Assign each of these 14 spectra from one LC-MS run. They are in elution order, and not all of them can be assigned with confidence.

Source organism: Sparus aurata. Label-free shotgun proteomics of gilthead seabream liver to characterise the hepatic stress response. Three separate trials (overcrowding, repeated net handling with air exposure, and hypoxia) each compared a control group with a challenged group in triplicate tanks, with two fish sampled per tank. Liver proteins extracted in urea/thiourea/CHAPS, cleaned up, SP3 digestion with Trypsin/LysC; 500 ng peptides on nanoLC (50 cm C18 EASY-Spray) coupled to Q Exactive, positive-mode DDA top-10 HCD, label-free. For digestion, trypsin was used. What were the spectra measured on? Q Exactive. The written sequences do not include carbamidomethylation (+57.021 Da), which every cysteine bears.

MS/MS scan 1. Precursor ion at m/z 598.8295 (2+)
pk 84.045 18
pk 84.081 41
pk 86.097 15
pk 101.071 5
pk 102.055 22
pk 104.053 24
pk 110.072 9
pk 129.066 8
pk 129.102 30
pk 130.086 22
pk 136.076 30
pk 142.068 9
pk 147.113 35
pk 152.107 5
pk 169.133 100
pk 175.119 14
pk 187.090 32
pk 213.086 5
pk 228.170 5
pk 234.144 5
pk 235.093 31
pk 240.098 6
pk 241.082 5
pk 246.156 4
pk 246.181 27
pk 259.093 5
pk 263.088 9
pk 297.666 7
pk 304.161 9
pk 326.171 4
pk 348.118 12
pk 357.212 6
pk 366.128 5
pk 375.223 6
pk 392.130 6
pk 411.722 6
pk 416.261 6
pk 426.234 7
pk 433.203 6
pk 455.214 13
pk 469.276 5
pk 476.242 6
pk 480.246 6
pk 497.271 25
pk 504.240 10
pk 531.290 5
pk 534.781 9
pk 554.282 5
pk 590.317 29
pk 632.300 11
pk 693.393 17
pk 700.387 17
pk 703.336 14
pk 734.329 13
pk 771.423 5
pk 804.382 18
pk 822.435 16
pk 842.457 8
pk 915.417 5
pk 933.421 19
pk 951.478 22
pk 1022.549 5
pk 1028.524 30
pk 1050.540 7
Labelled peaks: no ion series assigned
Top hit: no reliable match

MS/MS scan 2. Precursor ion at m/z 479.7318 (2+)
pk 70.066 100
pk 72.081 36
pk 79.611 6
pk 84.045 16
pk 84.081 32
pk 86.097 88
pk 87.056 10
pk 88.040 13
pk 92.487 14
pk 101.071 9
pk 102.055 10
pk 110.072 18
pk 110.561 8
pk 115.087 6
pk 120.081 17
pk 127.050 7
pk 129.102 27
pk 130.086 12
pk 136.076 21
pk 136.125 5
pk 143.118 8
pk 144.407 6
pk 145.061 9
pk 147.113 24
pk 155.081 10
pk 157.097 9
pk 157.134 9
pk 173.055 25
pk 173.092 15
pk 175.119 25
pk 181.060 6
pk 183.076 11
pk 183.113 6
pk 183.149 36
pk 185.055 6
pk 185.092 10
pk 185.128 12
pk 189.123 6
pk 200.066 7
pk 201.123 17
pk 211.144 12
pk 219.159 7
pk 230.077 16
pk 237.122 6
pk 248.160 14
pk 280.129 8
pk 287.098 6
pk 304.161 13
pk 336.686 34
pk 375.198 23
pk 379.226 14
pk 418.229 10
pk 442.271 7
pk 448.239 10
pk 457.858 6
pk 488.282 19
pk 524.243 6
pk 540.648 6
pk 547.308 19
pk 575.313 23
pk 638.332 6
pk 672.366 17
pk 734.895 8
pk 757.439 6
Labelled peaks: no ion series assigned
Top hit: unassigned

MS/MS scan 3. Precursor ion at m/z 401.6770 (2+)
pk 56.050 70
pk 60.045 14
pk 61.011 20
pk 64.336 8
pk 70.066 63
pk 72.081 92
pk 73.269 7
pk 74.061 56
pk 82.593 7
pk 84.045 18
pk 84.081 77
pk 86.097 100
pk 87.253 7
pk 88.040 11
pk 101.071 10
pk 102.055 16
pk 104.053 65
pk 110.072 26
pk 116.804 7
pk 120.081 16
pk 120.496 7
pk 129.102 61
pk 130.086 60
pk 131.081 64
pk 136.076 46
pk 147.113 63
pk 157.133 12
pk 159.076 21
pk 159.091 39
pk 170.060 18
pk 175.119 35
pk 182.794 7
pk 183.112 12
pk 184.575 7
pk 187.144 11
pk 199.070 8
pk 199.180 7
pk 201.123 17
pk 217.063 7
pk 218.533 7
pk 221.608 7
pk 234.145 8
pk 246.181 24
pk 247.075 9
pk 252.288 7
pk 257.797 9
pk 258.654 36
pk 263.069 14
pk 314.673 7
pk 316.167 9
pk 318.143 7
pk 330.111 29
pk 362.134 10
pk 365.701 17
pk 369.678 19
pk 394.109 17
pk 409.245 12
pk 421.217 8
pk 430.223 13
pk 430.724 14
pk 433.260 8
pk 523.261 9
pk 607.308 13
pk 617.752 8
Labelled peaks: no ion series assigned
Top hit: not identified

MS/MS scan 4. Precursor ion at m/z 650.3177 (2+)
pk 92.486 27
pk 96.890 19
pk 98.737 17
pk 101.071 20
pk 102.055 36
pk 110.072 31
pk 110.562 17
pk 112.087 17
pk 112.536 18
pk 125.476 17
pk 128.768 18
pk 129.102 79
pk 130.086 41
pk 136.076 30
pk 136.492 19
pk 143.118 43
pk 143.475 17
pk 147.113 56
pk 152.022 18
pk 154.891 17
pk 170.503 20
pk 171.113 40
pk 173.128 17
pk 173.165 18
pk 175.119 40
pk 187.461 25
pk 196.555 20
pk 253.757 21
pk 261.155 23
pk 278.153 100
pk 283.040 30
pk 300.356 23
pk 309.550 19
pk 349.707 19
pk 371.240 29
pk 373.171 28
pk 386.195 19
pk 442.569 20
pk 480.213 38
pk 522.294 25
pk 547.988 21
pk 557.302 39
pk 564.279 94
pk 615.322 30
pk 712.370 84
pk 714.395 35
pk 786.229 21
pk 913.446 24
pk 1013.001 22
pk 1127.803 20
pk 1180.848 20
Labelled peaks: no ion series assigned
Top hit: none found

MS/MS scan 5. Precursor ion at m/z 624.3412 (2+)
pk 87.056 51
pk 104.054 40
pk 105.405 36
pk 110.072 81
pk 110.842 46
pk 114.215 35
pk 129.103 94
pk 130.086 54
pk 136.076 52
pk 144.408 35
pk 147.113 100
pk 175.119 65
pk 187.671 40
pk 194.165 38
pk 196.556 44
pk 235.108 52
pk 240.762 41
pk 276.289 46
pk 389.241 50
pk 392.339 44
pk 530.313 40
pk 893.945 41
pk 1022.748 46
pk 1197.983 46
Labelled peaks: no ion series assigned
Top hit: no peptide assigned

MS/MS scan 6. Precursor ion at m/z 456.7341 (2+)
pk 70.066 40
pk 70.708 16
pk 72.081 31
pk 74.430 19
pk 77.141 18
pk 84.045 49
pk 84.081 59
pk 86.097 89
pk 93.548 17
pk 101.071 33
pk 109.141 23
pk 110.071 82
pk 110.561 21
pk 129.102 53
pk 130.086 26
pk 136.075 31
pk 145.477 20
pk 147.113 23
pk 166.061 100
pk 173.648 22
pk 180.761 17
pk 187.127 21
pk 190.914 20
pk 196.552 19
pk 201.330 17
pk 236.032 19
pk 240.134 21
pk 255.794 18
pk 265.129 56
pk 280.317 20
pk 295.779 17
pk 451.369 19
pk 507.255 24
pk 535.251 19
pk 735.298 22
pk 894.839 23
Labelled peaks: no ion series assigned
Top hit: no reliable match

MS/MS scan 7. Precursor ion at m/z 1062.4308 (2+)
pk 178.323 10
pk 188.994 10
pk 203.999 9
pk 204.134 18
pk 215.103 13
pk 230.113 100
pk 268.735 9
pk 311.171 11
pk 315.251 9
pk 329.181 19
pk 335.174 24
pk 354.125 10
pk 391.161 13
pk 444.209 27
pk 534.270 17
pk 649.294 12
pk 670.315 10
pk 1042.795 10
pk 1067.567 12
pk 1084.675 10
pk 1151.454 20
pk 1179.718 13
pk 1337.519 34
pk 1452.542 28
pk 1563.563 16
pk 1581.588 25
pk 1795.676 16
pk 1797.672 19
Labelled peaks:
204.13 → y2 +GK
335.17 → y3 +M
534.27 → y5 +AQ
649.29 → y6 +D
1151.45 → y10
1337.52 → y12 +GE
230.11 → b2 +TQ
329.18 → b3 +V
444.21 → b4 +D
1563.56 → y14-NH3
311.17 → b3-H2O
215.10 → internal VD
Top hit: TQVDVENGEEEEDDAQMGK picked at isotope +1 - strong, 90%
Share of listed intensity explained: 59% | Bond coverage: 9 of 18

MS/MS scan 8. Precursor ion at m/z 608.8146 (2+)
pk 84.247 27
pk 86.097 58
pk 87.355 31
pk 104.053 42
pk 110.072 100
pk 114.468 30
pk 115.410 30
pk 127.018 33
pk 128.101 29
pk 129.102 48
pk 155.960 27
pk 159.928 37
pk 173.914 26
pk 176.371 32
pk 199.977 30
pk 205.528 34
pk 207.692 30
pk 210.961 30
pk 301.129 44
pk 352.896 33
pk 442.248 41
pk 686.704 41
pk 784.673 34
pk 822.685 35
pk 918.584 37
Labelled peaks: no ion series assigned
Top hit: none found

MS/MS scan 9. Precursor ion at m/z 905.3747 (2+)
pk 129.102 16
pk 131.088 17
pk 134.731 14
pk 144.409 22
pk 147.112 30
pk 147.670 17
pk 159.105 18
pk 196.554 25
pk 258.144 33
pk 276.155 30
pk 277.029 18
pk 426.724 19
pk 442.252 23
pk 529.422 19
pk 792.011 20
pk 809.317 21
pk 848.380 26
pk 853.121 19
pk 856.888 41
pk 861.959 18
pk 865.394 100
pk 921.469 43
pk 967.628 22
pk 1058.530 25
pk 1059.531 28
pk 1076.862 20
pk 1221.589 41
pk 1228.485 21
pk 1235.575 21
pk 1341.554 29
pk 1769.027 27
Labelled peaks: no ion series assigned
Top hit: unassigned

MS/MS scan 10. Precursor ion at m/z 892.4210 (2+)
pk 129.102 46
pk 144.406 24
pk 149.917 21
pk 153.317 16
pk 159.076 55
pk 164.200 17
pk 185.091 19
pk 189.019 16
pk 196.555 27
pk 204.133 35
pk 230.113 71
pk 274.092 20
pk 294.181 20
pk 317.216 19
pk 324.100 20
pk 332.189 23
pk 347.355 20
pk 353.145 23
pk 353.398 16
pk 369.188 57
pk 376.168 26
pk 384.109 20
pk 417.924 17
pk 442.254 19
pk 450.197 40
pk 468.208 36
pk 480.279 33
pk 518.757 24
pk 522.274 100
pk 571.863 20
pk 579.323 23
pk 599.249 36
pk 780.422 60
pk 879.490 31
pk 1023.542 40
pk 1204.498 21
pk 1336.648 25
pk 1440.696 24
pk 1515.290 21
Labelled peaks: no ion series assigned
Top hit: none found
Some peaks fit a peptide that may have been co-isolated: SAALSSQDGSVGGSVYLGK/2 at m/z 891.95, with b2 159.08, y2 204.13, b3 230.11, y3 317.22, y4 480.28, y8 780.42, y9 879.49, y11 1023.54, y15 1440.70

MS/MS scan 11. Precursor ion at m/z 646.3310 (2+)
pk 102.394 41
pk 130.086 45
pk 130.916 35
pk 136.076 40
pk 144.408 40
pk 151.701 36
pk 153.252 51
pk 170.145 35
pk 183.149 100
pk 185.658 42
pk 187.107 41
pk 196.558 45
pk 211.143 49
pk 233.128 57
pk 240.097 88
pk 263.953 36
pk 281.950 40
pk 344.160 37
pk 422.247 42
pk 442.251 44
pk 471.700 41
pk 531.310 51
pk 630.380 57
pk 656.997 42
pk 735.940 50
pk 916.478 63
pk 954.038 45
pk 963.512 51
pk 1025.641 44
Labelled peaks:
531.31 → y5
630.38 → y6 +V
963.51 → y9 +DFA
130.09 → y1-NH3
240.10 → b2-H2O
Top hit: EQADFAVEALAK - moderate, 75%

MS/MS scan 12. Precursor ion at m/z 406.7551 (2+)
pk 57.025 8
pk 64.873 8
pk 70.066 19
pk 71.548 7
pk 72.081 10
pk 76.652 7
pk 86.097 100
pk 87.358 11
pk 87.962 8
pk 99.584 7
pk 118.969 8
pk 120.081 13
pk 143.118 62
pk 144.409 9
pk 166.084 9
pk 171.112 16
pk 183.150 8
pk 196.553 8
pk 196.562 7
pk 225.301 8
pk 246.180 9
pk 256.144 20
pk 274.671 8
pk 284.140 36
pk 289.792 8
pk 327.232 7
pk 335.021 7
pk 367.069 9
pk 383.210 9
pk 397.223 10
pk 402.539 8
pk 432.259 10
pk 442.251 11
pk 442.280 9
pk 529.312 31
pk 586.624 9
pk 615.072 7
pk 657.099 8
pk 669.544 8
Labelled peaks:
246.18 → y2 +VK
432.26 → y3 +W
529.31 → y4 +P
171.11 → b2 +GL
143.12 → a2
256.14 → internal PW-CO
284.14 → internal PW
383.21 → internal PWV
397.22 → internal LPW
70.07 → imm. P
72.08 → imm. V
86.10 → imm. L/I
Top hit: GLLPWVK - weak, 40%

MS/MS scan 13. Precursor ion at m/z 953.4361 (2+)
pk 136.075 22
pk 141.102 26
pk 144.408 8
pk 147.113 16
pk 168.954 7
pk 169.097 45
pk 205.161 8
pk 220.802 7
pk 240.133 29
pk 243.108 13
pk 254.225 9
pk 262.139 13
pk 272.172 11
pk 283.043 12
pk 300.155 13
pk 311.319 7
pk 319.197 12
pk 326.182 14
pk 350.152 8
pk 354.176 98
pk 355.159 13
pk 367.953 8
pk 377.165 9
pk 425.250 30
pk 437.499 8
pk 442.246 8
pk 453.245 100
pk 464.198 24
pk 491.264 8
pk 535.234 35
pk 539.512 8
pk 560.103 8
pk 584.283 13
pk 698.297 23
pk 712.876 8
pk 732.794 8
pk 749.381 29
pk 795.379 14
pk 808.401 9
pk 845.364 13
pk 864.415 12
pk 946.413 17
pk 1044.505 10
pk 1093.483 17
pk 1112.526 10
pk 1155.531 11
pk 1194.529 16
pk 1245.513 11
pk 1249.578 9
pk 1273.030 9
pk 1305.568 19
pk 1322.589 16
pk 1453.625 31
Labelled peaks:
147.11 → y1 +K
262.14 → y2 +D
377.17 → y3 +D
464.20 → y4 +S
136.08 → imm. Y
Top hit: DESYLSKHMLTHSDDK - moderate, 80%

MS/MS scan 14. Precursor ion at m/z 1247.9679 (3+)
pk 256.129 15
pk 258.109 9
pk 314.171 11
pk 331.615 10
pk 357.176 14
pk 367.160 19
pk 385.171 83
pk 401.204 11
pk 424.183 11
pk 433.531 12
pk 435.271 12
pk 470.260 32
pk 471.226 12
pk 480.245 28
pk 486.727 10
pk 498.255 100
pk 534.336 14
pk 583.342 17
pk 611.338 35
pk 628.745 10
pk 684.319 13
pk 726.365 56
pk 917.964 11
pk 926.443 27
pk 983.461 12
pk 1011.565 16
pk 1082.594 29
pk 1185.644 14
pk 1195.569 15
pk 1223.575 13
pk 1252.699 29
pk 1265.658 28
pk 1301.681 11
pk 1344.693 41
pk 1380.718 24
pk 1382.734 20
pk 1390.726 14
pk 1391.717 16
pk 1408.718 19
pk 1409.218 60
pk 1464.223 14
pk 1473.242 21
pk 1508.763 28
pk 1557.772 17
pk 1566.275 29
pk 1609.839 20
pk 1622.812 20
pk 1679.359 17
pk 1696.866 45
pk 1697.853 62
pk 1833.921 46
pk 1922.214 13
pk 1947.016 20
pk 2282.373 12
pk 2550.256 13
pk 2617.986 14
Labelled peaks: no ion series assigned
Top hit: no reliable match